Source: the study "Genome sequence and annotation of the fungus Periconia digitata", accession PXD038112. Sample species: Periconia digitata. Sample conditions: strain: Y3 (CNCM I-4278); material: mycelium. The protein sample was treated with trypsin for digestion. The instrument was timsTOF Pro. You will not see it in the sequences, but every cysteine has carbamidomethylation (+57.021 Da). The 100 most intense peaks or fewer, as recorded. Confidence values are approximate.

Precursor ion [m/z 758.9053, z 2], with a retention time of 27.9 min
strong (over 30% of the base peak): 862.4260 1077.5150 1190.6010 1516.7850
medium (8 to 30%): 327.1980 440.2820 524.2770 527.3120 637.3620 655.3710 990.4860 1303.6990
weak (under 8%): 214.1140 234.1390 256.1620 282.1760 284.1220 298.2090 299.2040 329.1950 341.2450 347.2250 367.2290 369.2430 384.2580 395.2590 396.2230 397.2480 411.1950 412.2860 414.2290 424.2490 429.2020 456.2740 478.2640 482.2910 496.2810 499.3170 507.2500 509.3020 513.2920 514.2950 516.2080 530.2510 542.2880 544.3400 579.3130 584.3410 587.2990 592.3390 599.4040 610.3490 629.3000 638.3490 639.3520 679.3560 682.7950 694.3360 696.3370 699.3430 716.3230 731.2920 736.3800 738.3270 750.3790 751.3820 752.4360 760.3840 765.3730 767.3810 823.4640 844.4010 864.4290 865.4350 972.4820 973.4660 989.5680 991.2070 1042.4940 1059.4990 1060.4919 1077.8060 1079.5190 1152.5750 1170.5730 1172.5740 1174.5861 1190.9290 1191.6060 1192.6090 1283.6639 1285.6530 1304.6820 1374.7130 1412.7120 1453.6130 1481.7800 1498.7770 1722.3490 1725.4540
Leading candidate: AAAIISQPADTMLSK (confidence 0.99)
Modified residues: none
Chemical formula: C65H113N17O22S
Explained intensity: 84%
Bonds covered: 12 of 14
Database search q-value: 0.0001
Organism: Periconia digitata
Neutral mass: 1515.796 Da
Termini: one end was not made by the enzyme
Order taken from the database: S14-K15
Fragment annotation: 234.1390 is y2; 347.2250 is y3; 478.2640 is y4; 579.3130 is y5; 694.3360 is y6; 765.3730 is y7; 862.4260 is y8; 990.4860 is y9; 1077.5150 is y10; 1190.6010 is y11; 1303.6990 is y12; 1374.7130 is y13; 214.1140 is b3; 327.1980 is b4; 440.2820 is b5; 527.3120 is b6; 655.3710 is b7; 823.4640 is b9; 1170.5730 is b12; 1283.6639 is b13; 972.4820 is y9-H2O; 973.4660 is y9-NH3; 1059.4990 is y10-H2O; 1060.4919 is y10-NH3; 530.2510 is y10-H2O++; 1172.5740 is y11-H2O; 1285.6530 is y12-H2O; 679.3560 is y13-NH3++; 509.3020 is b6-H2O; 637.3620 is b7-H2O; 638.3490 is b7-NH3; 1152.5750 is b12-H2O; 299.2040 is a4; 412.2860 is a5; 499.3170 is a6; 750.3790 is precursor-NH3++; 1516.7850 is precursor; 256.1620 is int. AAI; 284.1220 is int. PAD; 298.2090 is int. AII; 369.2430 is int. AAII; 516.2080 is int. PADTM; 639.3520 is b7-NH3 isotope; 1191.6060 is y11 isotope; 1192.6090 is y11 2nd isotope